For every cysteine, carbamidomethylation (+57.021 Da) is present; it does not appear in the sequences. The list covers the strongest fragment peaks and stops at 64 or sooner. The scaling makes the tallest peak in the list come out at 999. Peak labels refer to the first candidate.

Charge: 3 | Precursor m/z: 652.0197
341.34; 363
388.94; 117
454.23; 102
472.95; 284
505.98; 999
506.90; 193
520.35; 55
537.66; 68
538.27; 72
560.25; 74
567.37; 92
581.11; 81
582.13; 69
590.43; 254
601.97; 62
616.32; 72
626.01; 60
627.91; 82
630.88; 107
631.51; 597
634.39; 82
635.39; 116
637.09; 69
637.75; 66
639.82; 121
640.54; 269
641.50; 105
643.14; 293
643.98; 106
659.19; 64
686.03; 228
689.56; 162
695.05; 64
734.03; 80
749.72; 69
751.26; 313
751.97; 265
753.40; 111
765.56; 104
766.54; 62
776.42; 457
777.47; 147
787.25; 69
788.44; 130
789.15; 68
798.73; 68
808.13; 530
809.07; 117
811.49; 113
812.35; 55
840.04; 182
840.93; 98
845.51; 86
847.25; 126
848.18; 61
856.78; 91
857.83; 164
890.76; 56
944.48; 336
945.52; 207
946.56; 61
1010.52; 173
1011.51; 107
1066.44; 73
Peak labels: 538.27 -> y4, 1010.52 -> y8, 505.98 -> y8(2+), 640.54 -> y11(2+) +GLV, 753.40 -> y13(2+) +EP, 845.51 -> b8, 944.48 -> b9 +V, 472.95 -> b9(2+), 765.56 -> b14(2+), 847.25 -> b15(2+) +Y, 890.76 -> b16(2+) +S, 520.35 -> y4-H2O, 635.39 -> y5-H2O, 631.51 -> y11-H2O(2+), 560.25 -> b5-H2O, 945.52 -> b9 M+1, 1011.51 -> y8 M+1
Peptide candidates:
1. LTHPEPGLVPFIDIYSR: 0.99
Molecular formula: C92H140N22O25 | Calculated mass: 1953.0360 Da | Precursor mass error: +0.7 ppm | Backbone bonds with an ion: 8 of 16 | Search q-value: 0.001 | Protein match: ADP-ribosylglycohydrolase (A0A8W8IKV6) | Protein positions: 325-341 | Organism: Magallana gigas | Observed mass: 1953.037 Da

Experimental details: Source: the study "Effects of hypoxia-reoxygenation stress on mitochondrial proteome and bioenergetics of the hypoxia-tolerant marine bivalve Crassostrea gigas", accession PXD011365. Species: Magallana gigas. Recorded for this sample: material: gill mitochondria; extract: phosphoprotein-enriched mitochondrial proteins. Proteolytic enzyme: trypsin. Fragment m/z values are accurate only to about 0.5.